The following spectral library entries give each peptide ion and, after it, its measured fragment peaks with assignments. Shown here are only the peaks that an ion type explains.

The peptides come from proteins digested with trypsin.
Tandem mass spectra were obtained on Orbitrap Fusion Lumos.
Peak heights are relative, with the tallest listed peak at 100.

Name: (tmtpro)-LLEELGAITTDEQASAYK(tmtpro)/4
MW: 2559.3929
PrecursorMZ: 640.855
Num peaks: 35
136.075 16 immonium Y
171.112 3 int(LG)
215.139 4 int(IT)
217.082 5 int(TD)
240.098 5 int(EQ-H2O)
242.150 3 int(LGA)
245.077 4 int(DE)
258.108 5 int(EQ)
259.091 3 int(EE)
300.118 4 int(TTD-H2O)
305.214 6 intact tag
307.695 6 y2(2+)
318.129 5 int(TTD)
373.135 6 int(DEQ)
390.304 5 a1
418.298 25 b1
447.171 4 int(TTDE)
451.320 73 y1
474.183 4 int(TDEQ)
531.382 31 b2
614.383 72 y2
660.425 41 b3
685.422 23 y3
761.472 6 a4
771.459 11 b4-H2O
772.453 35 y4
789.468 100 b4
825.483 3 y5-H2O
843.489 14 y5
902.551 11 b5
959.573 20 b6
971.548 4 y6
1030.608 28 b7
1143.698 6 b8
1215.619 3 y8
Conf.: confident